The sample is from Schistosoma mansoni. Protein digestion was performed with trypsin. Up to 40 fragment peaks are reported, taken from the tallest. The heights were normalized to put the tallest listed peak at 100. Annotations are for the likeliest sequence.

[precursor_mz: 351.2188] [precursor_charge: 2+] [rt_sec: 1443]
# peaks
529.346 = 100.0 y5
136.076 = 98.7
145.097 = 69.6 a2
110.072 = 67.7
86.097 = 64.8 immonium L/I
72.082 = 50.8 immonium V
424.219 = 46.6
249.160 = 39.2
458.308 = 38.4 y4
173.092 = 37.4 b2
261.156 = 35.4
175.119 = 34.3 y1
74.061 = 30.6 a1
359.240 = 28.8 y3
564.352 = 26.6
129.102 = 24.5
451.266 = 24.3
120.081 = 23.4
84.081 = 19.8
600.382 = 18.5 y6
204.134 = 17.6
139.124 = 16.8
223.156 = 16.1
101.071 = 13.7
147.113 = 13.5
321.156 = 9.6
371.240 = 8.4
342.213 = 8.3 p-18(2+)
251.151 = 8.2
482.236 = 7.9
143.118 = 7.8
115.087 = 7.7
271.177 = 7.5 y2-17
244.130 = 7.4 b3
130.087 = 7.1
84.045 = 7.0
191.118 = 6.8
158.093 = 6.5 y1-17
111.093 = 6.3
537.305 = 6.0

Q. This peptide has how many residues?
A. Number of residues: 7.

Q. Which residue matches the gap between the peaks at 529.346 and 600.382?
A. Subtraction gives 71.036, which matches the residue mass of alanine (A) (71.037).

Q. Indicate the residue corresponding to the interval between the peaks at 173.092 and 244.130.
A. The gap amounts to 71.038; the matching residue is alanine (A) at residue mass 71.037.

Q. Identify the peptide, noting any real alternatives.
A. TAAVALR
Est. probability: 0.99

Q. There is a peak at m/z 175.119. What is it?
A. The peak at m/z 175.119 comes from y1, that is, the last residue (R), charge 1+.

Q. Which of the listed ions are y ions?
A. y1, y3, y4, y5 and y6.

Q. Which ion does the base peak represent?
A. The signal at m/z 529.346 is annotated y5: the last 5 residues (AVALR), charge 1+.

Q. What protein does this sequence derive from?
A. Oxysterol-binding protein (A0A3Q0KGG0), residues 100 to 106; the same sequence is also encoded elsewhere (other genes: 1).